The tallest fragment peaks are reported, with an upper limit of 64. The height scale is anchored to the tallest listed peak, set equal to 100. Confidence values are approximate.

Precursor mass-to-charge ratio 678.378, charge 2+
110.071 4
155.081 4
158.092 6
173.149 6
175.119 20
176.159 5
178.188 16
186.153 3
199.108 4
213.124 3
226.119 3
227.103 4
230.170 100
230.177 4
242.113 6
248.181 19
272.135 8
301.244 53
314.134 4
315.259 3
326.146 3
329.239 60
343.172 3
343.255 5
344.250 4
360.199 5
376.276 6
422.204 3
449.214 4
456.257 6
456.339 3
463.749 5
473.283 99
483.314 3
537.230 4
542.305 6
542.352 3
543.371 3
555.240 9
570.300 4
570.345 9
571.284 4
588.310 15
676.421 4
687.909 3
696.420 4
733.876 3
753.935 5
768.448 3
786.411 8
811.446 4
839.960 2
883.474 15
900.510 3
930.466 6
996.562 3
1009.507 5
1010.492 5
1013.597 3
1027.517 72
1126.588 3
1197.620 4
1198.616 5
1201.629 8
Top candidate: [TMT6plex]-VPGSPTN[Deamidated]LANR - 99%
Chemical formula: C55[13C]4H99N16[15N]O19
Theoretical neutral mass: 1354.7408 Da
Explained intensity: 76%
Bonds covered: 8 of 10
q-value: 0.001
From protein: Basement membrane-specific heparan sulfate proteoglycan core protein (HSPG2, P98160)
Location: 3709-3719
Protein's organism: Homo sapiens
Fragment ions:
110.071 4 unassigned
155.081 4 internal PG
158.092 6 y1-NH3
173.149 6 unassigned
175.119 20 y1
176.159 5 unassigned
178.188 16 unassigned
186.153 3 unassigned
199.108 4 internal PT
213.124 3 unassigned
226.119 3 unassigned
227.103 4 unassigned
230.170 100 cleaved tag
230.177 4 unassigned
242.113 6 internal PGS
248.181 19 unassigned
272.135 8 y2-NH3
301.244 53 a1
314.134 4 internal PTN[Deamidated]
315.259 3 unassigned
326.146 3 unassigned
329.239 60 b1
343.172 3 y3-NH3
343.255 5 unassigned
344.250 4 unassigned
360.199 5 y3
376.276 6 unassigned
422.204 3 unassigned
449.214 4 unassigned
456.257 6 y4-NH3
456.339 3 unassigned
463.749 5 unassigned
473.283 99 y4
483.314 3 b3
537.230 4 unassigned
542.305 6 unassigned
542.352 3 a4
543.371 3 unassigned
555.240 9 internal PGSPTN[Deamidated]
570.300 4 unassigned
570.345 9 b4
571.284 4 y5-NH3
588.310 15 y5
676.421 4 unassigned
687.909 3 unassigned
696.420 4 unassigned
733.876 3 unassigned
753.935 5 unassigned
768.448 3 b6
786.411 8 y7
811.446 4 unassigned
839.960 2 unassigned
883.474 15 b7
900.510 3 unassigned
930.466 6 y9
996.562 3 b8
1009.507 5 y10-H2O
1010.492 5 y10-NH3
1013.597 3 unassigned
1027.517 72 y10
1126.588 3 unassigned
1197.620 4 unassigned
1198.616 5 unassigned
1201.629 8 unassigned

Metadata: Source organism: Homo sapiens. Enzymatic digestion was performed using trypsin. Spectra were acquired by HCD fragmentation; the instrument was Q Exactive.